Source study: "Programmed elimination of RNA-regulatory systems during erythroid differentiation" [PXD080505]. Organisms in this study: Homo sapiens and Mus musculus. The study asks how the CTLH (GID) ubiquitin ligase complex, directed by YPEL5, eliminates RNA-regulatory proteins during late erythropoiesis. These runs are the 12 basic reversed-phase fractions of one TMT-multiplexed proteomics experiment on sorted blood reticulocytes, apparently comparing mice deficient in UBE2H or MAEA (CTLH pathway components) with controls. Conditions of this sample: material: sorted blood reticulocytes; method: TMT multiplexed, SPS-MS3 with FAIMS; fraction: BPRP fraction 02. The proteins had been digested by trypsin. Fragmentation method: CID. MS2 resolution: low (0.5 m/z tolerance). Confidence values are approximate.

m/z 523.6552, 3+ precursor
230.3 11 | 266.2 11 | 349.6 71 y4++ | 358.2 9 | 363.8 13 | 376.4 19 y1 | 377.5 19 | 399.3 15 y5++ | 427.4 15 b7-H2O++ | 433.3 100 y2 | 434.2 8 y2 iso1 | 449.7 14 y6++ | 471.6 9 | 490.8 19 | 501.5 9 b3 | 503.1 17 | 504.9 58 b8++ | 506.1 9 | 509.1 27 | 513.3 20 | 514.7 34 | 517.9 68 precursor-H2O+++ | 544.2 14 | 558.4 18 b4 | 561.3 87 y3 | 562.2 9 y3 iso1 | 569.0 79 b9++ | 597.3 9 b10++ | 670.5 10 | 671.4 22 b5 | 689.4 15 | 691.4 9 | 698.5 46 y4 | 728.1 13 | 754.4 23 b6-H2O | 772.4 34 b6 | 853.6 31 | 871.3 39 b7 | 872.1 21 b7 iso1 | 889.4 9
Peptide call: (tmt)-SALGITVHQGK(tmt), 99%
Formula: C64[13C]8H123N17[15N]2O19
Calculated monoisotopic mass: 1567.9452 Da
Backbone bonds with an ion: 8 of 10
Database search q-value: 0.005
Taxon: Mus musculus
Neutral mass: 1567.944 Da